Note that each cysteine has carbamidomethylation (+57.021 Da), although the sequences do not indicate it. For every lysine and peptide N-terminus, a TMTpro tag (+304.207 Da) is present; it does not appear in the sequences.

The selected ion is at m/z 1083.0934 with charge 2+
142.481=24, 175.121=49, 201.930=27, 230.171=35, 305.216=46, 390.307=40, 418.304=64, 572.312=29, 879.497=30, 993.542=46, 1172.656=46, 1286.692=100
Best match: LFQADNPNLNVAEFLR
Match confidence: good
Other candidates: none close
Mods: only the fixed ones; Elemental formula: C92[13C]7H154N24[15N]2O28; Calculated mass: 2164.1601 Da; Intensity explained: 78%; Cleavages seen: 4 of 15; Protein: Zinc finger CCHC domain-containing protein 18 (Zcchc18, Q8VD24); Precursor neutral mass: 2164.172 Da; Order taken from the database: F2-D5, P7-L15
Identified fragments:
175.121	y1
305.216	cleaved tag
390.307	a1
418.304	b1
879.497	b5
993.542	b6
1172.656	y10
1286.692	y11

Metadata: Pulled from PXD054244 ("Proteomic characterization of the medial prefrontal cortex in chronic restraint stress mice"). Taxonomy: Mus musculus. Sample conditions: material: medial prefrontal cortex. Proteins were subjected to digestion with trypsin. For these measurements the instrument was Orbitrap Fusion Lumos.